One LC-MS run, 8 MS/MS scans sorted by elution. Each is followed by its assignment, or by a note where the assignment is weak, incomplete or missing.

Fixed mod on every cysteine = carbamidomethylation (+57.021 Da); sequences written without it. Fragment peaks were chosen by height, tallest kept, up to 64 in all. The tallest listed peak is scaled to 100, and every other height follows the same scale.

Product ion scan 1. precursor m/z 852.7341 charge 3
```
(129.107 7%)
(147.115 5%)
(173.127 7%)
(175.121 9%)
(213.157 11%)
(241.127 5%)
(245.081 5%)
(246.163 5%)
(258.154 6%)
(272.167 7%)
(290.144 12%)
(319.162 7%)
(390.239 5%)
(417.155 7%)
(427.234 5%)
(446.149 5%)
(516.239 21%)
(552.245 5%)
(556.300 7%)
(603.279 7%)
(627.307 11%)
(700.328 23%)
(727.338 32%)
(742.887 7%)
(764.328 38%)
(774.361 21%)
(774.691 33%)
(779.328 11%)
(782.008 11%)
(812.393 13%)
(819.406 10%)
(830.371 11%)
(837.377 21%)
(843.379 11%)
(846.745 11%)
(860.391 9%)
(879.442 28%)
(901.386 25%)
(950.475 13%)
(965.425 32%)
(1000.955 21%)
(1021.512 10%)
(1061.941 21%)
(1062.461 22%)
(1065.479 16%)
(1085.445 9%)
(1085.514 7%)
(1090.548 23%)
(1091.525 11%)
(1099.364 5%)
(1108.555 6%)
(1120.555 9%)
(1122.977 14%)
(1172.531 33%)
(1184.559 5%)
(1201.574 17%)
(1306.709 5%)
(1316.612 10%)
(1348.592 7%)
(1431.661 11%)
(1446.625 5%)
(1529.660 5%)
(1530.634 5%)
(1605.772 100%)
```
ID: LVVDEATNDDNSVVALHPDTM(ox)ER [0.99]
Intensity explained: 32%
Bond coverage: 11 of 22
Order taken from the database: L1-V2, T7-V13, A15-L16, P18-D19, T20-E22
Peak labels: y1 = 175.121; b2 = 213.157; y4 = 552.245; b5 = 556.300; y5-CH4SO = 603.279; y6-CH4SO = 700.328; y6 = 764.328; prec-H2O^3+ = 846.745; y7 = 901.386; y8-CH4SO = 950.475; y17^2+ = 965.425; y18^2+ = 1000.955; y9-CH4SO = 1021.512; y19^2+ = 1065.479; y9 = 1085.514; y20^2+ = 1122.977; y21^2+ = 1172.531; y10 = 1184.559

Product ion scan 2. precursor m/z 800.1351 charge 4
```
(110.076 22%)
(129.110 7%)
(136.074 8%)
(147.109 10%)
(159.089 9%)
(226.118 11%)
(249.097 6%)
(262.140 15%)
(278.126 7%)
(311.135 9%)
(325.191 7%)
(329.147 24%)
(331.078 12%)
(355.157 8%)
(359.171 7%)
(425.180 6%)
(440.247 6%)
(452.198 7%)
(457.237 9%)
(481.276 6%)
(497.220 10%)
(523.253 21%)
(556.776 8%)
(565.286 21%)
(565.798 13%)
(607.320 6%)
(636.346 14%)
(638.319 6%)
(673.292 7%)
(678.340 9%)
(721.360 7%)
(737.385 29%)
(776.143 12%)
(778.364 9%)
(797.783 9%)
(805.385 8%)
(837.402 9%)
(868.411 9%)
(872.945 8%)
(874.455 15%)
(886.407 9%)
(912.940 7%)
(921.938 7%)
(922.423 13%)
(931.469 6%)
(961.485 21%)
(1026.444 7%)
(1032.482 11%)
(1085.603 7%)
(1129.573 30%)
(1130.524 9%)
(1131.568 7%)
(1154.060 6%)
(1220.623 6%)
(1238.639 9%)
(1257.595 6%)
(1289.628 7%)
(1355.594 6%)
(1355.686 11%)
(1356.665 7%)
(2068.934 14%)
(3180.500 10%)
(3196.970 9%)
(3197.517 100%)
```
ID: EAQWAT(ph)AQRTLHGLQAPEPASHTLFNDK [0.65] or EAQWATAQRT(ph)LHGLQAPEPASHTLFNDK [0.25]
Peak labels (first sequence): imm(W) = 159.089; y2 = 262.140; b3-H2O = 311.135; b3 = 329.147; b4-H2O = 497.220; y4 = 523.253; y10-NH3^2+ = 556.776; y10^2+ = 565.286; internal PASHTL = 607.320; y5 = 636.346; y12^2+ = 678.340; y6 = 737.385; b8-H3PO4 = 868.411; b16-H3PO4^2+ = 872.945; y7 = 874.455; b15^2+ = 886.407; b16-H2O^2+ = 912.940; b16^2+ = 921.938; y17^2+ = 931.469; y8 = 961.485; y10 = 1129.573; b21-NH3^2+ = 1154.060; b11-H3PO4 = 1238.639; y12 = 1355.686; b18 = 2068.934; prec = 3197.517

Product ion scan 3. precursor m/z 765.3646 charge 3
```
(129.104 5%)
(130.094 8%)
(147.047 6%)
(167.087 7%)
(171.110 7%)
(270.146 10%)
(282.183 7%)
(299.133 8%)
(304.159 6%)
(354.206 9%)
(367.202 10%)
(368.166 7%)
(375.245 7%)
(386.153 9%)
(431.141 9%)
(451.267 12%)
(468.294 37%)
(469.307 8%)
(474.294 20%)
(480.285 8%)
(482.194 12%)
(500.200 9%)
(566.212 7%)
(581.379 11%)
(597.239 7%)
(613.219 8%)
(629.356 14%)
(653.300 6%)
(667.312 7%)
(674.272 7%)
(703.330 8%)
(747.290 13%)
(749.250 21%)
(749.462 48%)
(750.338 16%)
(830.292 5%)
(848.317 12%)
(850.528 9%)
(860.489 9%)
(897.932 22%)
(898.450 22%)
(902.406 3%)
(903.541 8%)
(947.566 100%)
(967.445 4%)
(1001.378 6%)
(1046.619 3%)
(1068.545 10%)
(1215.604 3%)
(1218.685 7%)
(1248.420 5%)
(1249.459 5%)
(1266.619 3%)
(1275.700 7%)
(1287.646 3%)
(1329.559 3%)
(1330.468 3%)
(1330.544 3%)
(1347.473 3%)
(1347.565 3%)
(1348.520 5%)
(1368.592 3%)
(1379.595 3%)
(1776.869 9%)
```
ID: (ac)-AANSNPS(ph)PSAGGDVPTPALPPVR [0.70] or (ac)-AANSNPSPS(ph)AGGDVPTPALPPVR [0.15]
Peak labels (first sequence): internal TPA = 270.146; internal PAL = 282.183; b3 = 299.133; y7^2+ = 375.245; y4-NH3 = 451.267; y4 = 468.294; y9^2+ = 474.294; b5-H2O = 482.194; b5 = 500.200; y5 = 581.379; y13-H2O^2+ = 629.356; y7 = 749.462; y8 = 850.528; y18^2+ = 897.932; y9 = 947.566; b10-H2O = 1001.378; y10 = 1046.619; y12 = 1218.685; y13 = 1275.700; y18-H2O = 1776.869

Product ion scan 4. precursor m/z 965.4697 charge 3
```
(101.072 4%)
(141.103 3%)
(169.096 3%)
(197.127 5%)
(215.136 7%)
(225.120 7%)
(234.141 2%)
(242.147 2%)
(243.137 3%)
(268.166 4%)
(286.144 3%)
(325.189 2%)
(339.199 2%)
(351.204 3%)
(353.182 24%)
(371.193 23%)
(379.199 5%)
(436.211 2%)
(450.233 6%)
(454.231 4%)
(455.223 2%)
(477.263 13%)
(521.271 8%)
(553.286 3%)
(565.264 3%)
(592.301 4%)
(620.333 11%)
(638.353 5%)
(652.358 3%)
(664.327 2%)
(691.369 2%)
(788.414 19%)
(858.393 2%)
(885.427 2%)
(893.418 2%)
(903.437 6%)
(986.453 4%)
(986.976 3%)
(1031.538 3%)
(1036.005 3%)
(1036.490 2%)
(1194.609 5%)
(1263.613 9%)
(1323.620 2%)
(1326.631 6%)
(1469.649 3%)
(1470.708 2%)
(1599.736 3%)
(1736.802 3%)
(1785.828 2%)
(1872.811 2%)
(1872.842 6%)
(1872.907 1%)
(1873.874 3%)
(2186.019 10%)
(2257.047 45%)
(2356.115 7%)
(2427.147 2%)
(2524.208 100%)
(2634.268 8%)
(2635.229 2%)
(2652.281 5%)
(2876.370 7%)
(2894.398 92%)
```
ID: EIQPAVADVVSADEFEYKDPVDGSVSK [0.99]
Intensity explained: 88%
Bond coverage: 21 of 26
Order taken from the database: E1-I2, A12-D13, G23-V25, S26-K27
Peak labels: imm(Q) = 101.072; internal PA-CO = 141.103; internal PA = 169.096; internal PV = 197.127; a2 = 215.136; b2-H2O = 225.120; y2 = 234.141; internal IQ = 242.147; b2 = 243.137; internal PAV = 268.166; b3-H2O = 353.182; b3 = 371.193; b4-H2O = 450.233; internal PAVAD = 454.231; y5 = 477.263; b5-H2O = 521.271; y6 = 592.301; b6-H2O = 620.333; b6 = 638.353; y7 = 691.369; y8 = 788.414; y9-H2O = 885.427; y16^2+ = 893.418; y9 = 903.437; y18^2+ = 986.453; y10 = 1031.538; y19^2+ = 1036.005; y11 = 1194.609; y12 = 1323.620; y25^2+ = 1326.631; y13 = 1470.708; y14 = 1599.736; y16 = 1785.828; y17 = 1872.842; y20 = 2186.019; y21 = 2257.047; y22 = 2356.115; y23 = 2427.147; y24 = 2524.208; y25-H2O = 2634.268; y25-NH3 = 2635.229; y25 = 2652.281; prec = 2894.398

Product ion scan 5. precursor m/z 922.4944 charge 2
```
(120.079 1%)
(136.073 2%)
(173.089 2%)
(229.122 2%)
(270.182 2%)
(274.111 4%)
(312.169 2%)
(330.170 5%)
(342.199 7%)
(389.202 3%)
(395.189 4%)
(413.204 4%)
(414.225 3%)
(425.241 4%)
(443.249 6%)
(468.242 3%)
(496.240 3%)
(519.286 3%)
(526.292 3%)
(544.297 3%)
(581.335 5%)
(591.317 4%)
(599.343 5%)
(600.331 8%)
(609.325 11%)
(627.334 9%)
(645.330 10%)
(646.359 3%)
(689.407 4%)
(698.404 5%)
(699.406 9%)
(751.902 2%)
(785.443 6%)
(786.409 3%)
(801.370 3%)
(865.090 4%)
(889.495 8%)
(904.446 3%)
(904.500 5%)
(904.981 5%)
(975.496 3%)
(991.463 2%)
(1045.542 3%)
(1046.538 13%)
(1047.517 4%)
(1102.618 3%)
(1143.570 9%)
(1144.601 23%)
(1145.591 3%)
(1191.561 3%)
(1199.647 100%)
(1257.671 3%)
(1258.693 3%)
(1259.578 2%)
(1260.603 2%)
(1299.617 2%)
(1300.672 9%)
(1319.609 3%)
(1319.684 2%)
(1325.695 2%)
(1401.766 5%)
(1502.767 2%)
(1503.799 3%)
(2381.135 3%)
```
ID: LDLTTTPGGVAEAVTTAAR [0.90]
Intensity explained: 44%
Bond coverage: 7 of 18
Order taken from the database: L1-D2, P7-E12, A13-V14, T15-R19
Peak labels: b2 = 229.122; b3 = 342.199; b4-H2O = 425.241; b4 = 443.249; y5 = 519.286; b5-H2O = 526.292; b5 = 544.297; y13-H2O^2+ = 591.317; y13^2+ = 600.331; b6-H2O = 627.334; y7 = 689.407; y16^2+ = 751.902; y13 = 1199.647; y14 = 1300.672; b14 = 1325.695; y16 = 1502.767

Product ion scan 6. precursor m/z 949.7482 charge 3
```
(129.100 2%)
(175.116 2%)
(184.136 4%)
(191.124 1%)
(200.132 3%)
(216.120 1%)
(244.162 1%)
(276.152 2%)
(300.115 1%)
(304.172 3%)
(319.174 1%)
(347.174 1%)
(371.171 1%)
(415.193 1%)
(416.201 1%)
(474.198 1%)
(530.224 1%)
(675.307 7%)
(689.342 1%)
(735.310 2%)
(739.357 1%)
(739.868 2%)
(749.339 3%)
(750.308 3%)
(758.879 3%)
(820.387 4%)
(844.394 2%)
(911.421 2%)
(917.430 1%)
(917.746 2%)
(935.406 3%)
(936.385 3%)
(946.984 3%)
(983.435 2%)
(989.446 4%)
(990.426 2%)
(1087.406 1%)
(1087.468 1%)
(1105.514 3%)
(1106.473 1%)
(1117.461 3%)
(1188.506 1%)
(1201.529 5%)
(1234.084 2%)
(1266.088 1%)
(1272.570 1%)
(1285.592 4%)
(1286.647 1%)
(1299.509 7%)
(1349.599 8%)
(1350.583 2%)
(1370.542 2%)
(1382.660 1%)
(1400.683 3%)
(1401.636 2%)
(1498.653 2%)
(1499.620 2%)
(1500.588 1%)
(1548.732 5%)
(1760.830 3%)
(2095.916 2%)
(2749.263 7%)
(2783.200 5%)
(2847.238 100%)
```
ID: AFGASSAGDRS(ph)PDAKPM(ox)GLDAQTSEER [0.40] or AFGAS(ph)SAGDRSPDAKPM(ox)GLDAQTSEER [0.30] or AFGASS(ph)AGDRSPDAKPM(ox)GLDAQTSEER [0.20]
Peak labels (first sequence): y1 = 175.116; b4 = 347.174; y3-H2O = 415.193; y12^2+ = 675.307; y13^2+ = 739.357; y6 = 749.339; y7 = 820.387; y8 = 935.406; b11-H3PO4 = 989.446; b11 = 1087.406; y10 = 1105.514; b13-H3PO4 = 1201.529; y25-H3PO4^2+ = 1266.088; b14-H3PO4 = 1272.570; b13 = 1299.509; y12 = 1349.599; b14 = 1370.542; b15 = 1498.653; y14 = 1548.732; y16 = 1760.830; prec = 2847.238

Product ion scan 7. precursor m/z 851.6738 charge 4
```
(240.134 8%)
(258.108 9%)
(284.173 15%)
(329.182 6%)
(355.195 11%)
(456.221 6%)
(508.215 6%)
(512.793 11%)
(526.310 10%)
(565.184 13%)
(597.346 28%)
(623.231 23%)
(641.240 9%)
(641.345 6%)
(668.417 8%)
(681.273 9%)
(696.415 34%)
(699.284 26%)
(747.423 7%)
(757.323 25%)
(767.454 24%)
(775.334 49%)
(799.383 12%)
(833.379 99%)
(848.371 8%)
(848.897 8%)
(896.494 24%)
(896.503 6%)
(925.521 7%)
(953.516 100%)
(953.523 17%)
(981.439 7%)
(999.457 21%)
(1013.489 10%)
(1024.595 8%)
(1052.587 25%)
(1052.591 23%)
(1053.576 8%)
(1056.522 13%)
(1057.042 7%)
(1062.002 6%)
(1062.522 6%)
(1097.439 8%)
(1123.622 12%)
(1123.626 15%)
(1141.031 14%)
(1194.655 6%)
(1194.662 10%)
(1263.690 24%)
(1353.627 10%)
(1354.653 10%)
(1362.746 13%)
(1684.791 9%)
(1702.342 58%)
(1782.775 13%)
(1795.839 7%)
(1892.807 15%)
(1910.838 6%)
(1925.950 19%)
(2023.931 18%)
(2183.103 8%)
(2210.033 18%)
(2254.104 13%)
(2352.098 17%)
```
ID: RQLQAVAEGVAASVLQSPFPEKPTEFS(ph)GDHK [0.90] or RQLQAVAEGVAASVLQSPFPEKPT(ph)EFSGDHK [0.05]
Intensity explained: 64%
Bond coverage: 18 of 30
Order taken from the database: R1-Q4, P18-K22, P23-F26, G28-D29, H30-K31
Peak labels (first sequence): internal AEG = 258.108; y2 = 284.173; internal LQS = 329.182; y4 = 456.221; b4 = 526.310; b5 = 597.346; y5 = 623.231; b13^2+ = 641.345; a6 = 668.417; b6 = 696.415; b15^2+ = 747.423; b7 = 767.454; y14-H3PO4^2+ = 799.383; y14^2+ = 848.371; b8 = 896.494; a9 = 925.521; b9 = 953.516; y9-H3PO4 = 999.457; a10 = 1024.595; b10 = 1052.587; y19-H3PO4^2+ = 1056.522; y18^2+ = 1062.002; y9 = 1097.439; b11 = 1123.622; y20^2+ = 1141.031; b12 = 1194.662; b13-H2O = 1263.690; y12-H3PO4 = 1353.627; y25^2+ = 1354.653; b14-H2O = 1362.746; y15-H3PO4 = 1684.791; prec^2+ = 1702.342; y15 = 1782.775; y16-H2O = 1892.807; y16 = 1910.838; y17-H3PO4 = 1925.950; y17 = 2023.931; y20-H3PO4 = 2183.103; y19 = 2210.033; y21-H3PO4 = 2254.104; y21 = 2352.098

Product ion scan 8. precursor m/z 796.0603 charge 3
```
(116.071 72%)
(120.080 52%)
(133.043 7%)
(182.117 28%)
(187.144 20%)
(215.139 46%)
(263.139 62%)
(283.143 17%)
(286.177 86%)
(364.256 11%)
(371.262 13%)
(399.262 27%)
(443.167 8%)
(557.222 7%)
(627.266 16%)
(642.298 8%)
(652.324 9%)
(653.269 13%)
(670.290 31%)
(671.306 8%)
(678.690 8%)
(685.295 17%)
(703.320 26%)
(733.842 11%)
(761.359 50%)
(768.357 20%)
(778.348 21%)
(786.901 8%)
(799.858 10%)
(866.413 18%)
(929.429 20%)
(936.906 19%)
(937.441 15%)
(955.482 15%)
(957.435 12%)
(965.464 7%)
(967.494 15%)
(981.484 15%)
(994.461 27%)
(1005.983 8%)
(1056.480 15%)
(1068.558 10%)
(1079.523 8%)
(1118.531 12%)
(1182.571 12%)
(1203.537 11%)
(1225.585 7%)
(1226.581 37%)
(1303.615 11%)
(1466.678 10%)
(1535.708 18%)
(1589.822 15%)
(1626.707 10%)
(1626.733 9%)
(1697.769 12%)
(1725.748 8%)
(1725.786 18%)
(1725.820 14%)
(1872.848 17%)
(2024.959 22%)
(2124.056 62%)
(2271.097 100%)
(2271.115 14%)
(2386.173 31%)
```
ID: TLALPGQCNLPTIHGGAYCVFP [0.90]
Intensity explained: 51%
Bond coverage: 9 of 21
Order taken from the database: T1-L2, P5-N9, P11-A17, Y18-C19
Peak labels: y1 = 116.071; imm(F) = 120.080; imm(C(cam)) = 133.043; a2 = 187.144; b2 = 215.139; y2 = 263.139; internal PGQ = 283.143; b3 = 286.177; b4 = 399.262; y5 = 685.295; b9-H2O = 937.441; b9 = 955.482; y18^2+ = 994.461; b10 = 1068.558; y17-H2O = 1872.848; b19 = 2024.959; b20 = 2124.056; b21 = 2271.097; prec = 2386.173

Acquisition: Embryos from imbibed half-grains were extracted in 8 M urea, digested with Lys-C and trypsin, and SDB-XC desalted. Phosphopeptides were enriched by HAMMOC titania tips and analysed by LC-MS/MS on a TripleTOF 5600. Conditions of this sample: organism: Hordeum vulgare; strain: Golden Promise; material: embryo; extract: phosphopeptide enrichment (HAMMOC, titania). Proteins were cut into peptides with trypsin. MS used: TripleTOF 5600.